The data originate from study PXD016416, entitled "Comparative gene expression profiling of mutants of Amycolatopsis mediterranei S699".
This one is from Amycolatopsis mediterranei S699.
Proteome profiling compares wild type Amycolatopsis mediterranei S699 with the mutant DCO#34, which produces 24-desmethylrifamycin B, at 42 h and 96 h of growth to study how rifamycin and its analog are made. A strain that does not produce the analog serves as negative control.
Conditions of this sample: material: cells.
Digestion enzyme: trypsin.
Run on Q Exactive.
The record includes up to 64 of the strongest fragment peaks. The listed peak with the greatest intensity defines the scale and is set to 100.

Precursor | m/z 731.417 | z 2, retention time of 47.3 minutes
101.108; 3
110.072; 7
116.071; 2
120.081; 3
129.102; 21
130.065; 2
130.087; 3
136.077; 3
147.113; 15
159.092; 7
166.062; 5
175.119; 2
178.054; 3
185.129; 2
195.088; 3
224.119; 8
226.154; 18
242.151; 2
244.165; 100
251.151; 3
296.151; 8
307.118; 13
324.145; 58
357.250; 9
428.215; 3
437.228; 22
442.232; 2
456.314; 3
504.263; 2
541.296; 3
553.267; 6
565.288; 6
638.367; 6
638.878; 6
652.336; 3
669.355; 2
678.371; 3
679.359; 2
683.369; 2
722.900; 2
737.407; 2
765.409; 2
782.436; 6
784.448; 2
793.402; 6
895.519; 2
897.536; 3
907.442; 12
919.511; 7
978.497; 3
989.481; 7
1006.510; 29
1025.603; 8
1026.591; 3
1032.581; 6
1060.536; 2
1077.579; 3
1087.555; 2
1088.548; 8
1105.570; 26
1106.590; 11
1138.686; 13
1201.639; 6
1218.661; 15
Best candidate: WHLQLDNVVIPK
Match confidence: 0.99
Close rivals: none
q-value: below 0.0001 | Protein: Oxidoreductase (RAM_34775, A0A9R0P331) | Protein's organism: Amycolatopsis mediterranei
Ion assignments:
mz,ion
244.165,y2
324.145,b2
1006.510,b8
1105.570,b9
437.228,b3
129.102,y1-H2O
226.154,y2-H2O
147.113,y1
1218.661,b10
1138.686,y10
907.442,b7
357.250,y3
1025.603,y9
296.151,a2
1088.548,b9-NH3
110.072,imm. H
159.092,imm. W
989.481,b8-NH3
638.367,y11(2+)
793.402,b6
1201.639,b10-NH3
565.288,b4
428.215,int DNVV
678.371,b5
456.314,y4
897.536,y8
1077.579,a9
130.087,y1-NH3
251.151,int HL
101.108,imm. K
722.900,parent-NH3(2+)
242.151,int LQ
442.232,int LDNV
1087.555,b9-H2O
784.448,y7